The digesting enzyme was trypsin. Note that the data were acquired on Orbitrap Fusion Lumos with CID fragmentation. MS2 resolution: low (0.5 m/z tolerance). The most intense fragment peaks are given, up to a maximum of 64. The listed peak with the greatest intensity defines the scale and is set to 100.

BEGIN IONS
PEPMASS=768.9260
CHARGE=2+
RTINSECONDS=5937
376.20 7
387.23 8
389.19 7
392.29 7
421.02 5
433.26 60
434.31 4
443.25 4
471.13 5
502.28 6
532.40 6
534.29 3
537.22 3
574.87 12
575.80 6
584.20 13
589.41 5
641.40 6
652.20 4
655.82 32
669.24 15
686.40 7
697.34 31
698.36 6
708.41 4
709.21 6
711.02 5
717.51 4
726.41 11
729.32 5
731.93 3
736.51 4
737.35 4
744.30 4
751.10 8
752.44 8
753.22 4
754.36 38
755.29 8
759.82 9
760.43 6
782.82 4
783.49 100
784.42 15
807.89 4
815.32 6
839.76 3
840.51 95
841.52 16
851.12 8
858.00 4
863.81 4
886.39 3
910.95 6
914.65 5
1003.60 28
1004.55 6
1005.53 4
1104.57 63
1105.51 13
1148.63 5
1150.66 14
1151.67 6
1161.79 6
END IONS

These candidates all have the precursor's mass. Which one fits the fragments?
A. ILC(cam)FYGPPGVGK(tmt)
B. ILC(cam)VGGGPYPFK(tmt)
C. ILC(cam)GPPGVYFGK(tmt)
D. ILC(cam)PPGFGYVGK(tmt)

Chosen: A (ILC(cam)FYGPPGVGK(tmt)). The number of matched b and y ions is 22 for A, 8 for B, 8 for C and 11 for D.

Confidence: confident, 99%
Interpreted peaks: [(376.20, "y1 +K(tmt)"), (433.26, "y2 +G"), (532.40, "y3 +V"), (589.41, "y4 +G"), (686.40, "y5 +P"), (783.49, "y6 +P"), (392.29, "y6(2+)"), (840.51, "y7 +G"), (1003.60, "y8 +Y"), (502.28, "y8(2+)"), (1150.66, "y9 +F"), (655.82, "y10(2+) +C(cam)"), (387.23, "b3 +ILC(cam)"), (534.29, "b4 +F"), (697.34, "b5 +Y"), (754.36, "b6 +G"), (1005.53, "b9 +PPG"), (1104.57, "b10 +V"), (669.24, "a5"), (726.41, "a6"), (759.82, "p-18(2+)"), (434.31, "y2+i"), (698.36, "b5+i"), (755.29, "b6+i"), (784.42, "y6+i"), (841.52, "y7+i"), (1004.55, "y8+i"), (1105.51, "b10+i"), (1151.67, "y9+i")]